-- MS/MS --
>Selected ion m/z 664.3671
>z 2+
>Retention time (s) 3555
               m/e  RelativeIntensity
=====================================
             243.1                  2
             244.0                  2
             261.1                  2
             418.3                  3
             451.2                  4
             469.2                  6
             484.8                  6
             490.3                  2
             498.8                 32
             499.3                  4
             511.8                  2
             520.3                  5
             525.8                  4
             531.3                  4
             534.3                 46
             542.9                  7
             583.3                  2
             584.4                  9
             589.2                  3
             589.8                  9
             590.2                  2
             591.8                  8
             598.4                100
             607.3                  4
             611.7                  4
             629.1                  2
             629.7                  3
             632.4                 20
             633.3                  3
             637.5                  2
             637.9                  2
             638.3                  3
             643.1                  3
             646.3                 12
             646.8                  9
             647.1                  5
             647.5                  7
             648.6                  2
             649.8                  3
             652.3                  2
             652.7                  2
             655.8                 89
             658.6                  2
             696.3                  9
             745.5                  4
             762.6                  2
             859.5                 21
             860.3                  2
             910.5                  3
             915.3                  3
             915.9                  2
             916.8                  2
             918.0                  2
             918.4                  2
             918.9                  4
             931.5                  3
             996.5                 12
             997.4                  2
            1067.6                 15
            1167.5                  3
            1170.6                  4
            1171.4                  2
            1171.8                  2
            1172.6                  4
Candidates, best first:
#1 (+304.21)-LVDLNHAQN	99%
Formula: C51[13C]7H95N15[15N]2O18
Theoretical neutral mass: 1326.7217 Da
Error: -1.5 ppm
Bond coverage: 7 of 8
From protein: DNA-directed RNA polymerase subunit beta' (rpoC, A0ABY3WDV2)
Species: Streptomyces formicae
Peptide ends: one end was not made by the enzyme
Stretches of unproven order: V2-D3
Annotated peaks:
| m/z | ion |
|---|---|
| 243.1 | y2-18 |
| 261.1 | y2 |
| 418.3 | b1 |
| 451.2 | y4-18 |
| 469.2 | y4 |
| 498.8 | b6^2+ |
| 499.3 | b2-18 |
| 534.3 | b7^2+ |
| 589.8 | b8-17^2+ or b8-18^2+ |
| 598.4 | b8^2+ |
| 632.4 | b3 |
| 633.3 | b3 isotope |
| 696.3 | y6 |
| 745.5 | b4 |
| 859.5 | b5 |
| 860.3 | b5 isotope |
| 910.5 | y8 |
| 996.5 | b6 |
| 997.4 | b6 isotope |
| 1067.6 | b7 |

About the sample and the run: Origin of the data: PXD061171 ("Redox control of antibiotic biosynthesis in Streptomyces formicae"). Derived from Streptomyces formicae. Sample conditions: material: whole-cell biomass; medium: SFM agar; time: 5 days growth. The proteins were cleaved with trypsin. Instrument: Orbitrap Eclipse, CID. MS2 resolution: low (0.5 m/z tolerance).